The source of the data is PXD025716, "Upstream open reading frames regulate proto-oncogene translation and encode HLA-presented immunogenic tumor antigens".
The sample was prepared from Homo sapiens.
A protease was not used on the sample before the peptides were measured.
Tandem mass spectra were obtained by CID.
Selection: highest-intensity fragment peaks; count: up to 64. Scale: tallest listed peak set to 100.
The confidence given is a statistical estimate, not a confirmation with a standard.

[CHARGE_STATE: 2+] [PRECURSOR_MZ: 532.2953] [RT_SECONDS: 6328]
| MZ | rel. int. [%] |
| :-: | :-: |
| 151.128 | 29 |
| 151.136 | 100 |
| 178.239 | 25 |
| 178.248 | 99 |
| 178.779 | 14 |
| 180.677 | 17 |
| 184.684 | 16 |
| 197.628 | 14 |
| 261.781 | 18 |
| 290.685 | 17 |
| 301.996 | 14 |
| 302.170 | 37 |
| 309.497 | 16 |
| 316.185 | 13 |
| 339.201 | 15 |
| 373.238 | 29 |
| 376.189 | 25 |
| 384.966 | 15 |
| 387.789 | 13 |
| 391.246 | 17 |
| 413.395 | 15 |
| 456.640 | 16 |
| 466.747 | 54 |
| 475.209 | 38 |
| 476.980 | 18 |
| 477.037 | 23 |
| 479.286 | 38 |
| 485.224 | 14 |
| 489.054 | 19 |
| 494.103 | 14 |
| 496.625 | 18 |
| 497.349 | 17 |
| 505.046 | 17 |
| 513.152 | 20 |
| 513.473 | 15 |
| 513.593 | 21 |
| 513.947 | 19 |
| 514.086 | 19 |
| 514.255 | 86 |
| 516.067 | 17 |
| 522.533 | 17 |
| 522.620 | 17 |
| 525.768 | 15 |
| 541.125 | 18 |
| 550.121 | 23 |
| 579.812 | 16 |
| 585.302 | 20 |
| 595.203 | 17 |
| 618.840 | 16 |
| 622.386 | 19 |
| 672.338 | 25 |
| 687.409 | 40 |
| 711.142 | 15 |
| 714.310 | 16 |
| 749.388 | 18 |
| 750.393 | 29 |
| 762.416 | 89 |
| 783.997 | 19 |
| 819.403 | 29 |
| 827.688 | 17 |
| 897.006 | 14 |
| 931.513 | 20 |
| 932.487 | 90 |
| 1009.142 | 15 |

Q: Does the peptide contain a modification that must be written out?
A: The answer is no.

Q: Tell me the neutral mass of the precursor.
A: Taking the proton mass 1.00728 off the m/z and then multiplying by 2 gives 1062.576 Da.

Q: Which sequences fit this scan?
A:
  TLSPWSFLI, almost certain, 98%

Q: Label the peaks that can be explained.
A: 479.286: y4, 762.416: y6, 302.170: b3, 585.302: b5, 672.338: b6, 819.403: b7, 932.487: b8

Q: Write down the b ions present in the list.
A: b3, b5, b6, b7 and b8.

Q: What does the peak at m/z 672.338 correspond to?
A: Ion: b6. m/z: 672.338. Corresponds to the first 6 residues (TLSPWS), charge 1+.

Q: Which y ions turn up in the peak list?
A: y4 and y6.

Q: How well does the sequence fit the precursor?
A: Using the theoretical m/z of 532.2948, one obtains an error of +1.0 ppm.